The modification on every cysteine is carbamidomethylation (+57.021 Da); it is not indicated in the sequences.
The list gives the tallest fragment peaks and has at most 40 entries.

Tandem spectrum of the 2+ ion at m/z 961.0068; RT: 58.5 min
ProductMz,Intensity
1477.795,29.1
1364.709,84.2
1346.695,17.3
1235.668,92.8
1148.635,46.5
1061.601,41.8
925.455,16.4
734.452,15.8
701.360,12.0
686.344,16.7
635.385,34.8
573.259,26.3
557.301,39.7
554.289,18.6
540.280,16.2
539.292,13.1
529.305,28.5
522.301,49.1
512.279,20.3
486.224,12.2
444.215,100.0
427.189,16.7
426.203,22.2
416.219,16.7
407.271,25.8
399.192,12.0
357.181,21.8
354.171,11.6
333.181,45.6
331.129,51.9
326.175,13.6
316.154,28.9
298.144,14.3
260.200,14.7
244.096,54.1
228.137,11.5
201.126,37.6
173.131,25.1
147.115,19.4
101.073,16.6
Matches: none found

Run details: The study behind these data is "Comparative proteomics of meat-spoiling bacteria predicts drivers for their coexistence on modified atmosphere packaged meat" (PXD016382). Sample conditions: material: bacterial cells; medium: meat simulation medium; time: exponential growth phase. Peptides were generated by digestion with trypsin. Recorded with HCD fragmentation (instrument: Q Exactive HF-X).